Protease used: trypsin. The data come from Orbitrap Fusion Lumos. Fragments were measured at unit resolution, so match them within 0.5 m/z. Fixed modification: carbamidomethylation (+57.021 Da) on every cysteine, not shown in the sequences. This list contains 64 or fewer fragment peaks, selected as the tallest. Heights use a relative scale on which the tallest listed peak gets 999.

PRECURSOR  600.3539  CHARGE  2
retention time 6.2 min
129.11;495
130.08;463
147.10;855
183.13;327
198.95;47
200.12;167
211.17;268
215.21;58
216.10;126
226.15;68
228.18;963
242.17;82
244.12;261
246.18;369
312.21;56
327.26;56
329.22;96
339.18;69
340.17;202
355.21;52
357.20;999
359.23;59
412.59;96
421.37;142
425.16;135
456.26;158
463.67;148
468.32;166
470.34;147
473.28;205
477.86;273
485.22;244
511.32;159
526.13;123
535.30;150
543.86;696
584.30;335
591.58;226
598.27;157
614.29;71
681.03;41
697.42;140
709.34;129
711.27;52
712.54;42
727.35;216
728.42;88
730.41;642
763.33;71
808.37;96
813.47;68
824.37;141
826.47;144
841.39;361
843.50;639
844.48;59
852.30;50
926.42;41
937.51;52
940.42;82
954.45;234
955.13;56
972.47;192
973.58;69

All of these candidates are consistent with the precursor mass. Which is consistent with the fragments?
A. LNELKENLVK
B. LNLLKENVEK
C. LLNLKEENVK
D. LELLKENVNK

Answer: A (LNELKENLVK). Ion matches (b and y): 17 for A, 5 for B, 7 for C and 4 for D.

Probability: 99%
Labelled peaks: 129.11 (y1-H2O), 147.10 (y1), 200.12 (a2), 211.17 (b2-NH3), 228.18 (b2 or y2-H2O), 246.18 (y2), 329.22 (a3), 339.18 (b3-H2O), 340.17 (b3-NH3), 357.20 (b3), 359.23 (y3), 421.37 (b7^2), 456.26 (y4-NH3), 470.34 (b4), 473.28 (y4), 477.86 (b8^2 or y8-H2O^2), 543.86 (y9^2), 591.58 (p-H2O^2), 598.27 (b5), 709.34 (b6-H2O), 712.54 (y6-H2O), 727.35 (b6), 728.42 (b6 M+1), 730.41 (y6), 813.47 (a7), 824.37 (b7-NH3), 826.47 (y7-NH3), 841.39 (b7), 843.50 (y7), 844.48 (y7 M+1), 926.42 (a8), 937.51 (b8-NH3), 954.45 (b8), 972.47 (y8), 973.58 (y8 M+1)